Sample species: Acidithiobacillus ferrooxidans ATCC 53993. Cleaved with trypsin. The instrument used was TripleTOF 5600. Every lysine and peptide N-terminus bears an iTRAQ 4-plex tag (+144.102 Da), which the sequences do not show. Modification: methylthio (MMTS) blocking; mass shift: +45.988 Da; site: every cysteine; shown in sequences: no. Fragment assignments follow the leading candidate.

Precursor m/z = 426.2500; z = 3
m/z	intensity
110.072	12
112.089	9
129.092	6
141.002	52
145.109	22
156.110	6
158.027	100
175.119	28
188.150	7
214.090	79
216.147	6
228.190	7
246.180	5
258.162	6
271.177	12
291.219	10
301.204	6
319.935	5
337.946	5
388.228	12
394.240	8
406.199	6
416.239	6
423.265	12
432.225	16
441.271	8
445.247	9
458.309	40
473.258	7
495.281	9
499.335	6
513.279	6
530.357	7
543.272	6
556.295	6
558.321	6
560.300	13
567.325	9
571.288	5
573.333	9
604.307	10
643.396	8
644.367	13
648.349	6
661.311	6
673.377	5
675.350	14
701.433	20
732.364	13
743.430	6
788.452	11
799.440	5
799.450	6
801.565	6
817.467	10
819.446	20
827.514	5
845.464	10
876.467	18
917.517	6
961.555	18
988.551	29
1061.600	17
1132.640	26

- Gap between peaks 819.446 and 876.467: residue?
  The spacing comes out at 57.021. That corresponds to glycine (G), residue mass 57.021.

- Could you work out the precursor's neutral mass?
  Neutral mass = 3 × (m/z − 1.00728) = 1275.728 Da.

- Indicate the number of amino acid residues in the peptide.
  9 residues in total.

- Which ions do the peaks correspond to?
  145.11 = cleaved tag | 175.12 = y1 | 188.15 = a1 | 216.15 = b1 | 271.18 = y2-NH3 | 423.27 = y6^2 | 432.23 = b3 | 458.31 = y4 | 495.28 = b7^2 | 573.33 = y5 | 604.31 = TDKD internal | 819.45 = b5 | 827.51 = y6-H2O | 876.47 = b6 | 1061.60 = y8

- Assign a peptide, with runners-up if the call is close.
  1) ATDKDGLLR (prob. 99%)

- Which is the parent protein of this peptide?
  Uncharacterized protein (DN052_09155, A0A2W1K248), residues 42 to 50; it is shared, with other genes numbering 1.

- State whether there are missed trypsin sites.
  Yes; the enzyme missed 1, after K4.

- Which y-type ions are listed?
  y1, y4, y5, y6 and y8.

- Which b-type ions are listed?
  b1, b3, b5, b6 and b7.